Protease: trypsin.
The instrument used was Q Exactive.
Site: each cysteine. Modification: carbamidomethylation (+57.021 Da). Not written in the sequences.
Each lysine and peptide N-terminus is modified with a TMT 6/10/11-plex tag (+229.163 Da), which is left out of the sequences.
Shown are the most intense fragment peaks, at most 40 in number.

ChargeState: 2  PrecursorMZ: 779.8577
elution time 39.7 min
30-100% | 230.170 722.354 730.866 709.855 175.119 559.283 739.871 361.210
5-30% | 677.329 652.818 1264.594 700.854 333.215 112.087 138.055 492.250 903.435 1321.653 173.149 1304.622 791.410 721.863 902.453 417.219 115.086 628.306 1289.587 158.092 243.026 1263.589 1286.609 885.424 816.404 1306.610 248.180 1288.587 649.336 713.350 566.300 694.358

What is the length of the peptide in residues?
Peptide length = 11 residues.

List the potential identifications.
MMGQRS(+79.97)PASER (98%)

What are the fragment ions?
- 230.170: tag ion
- 730.866: prec-H3PO4++
- 175.119: y1
- 559.283: y5
- 361.210: b1
- 677.329: b4
- 333.215: a1
- 112.087: imm R-NH3
- 492.250: b2
- 902.453: b6-H3PO4
- 417.219: b5++
- 628.306: y6-H3PO4
- 158.092: y1-NH3
- 1286.609: b10-H3PO4
- 816.404: b5-NH3
- 649.336: a4

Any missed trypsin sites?
1, after R5.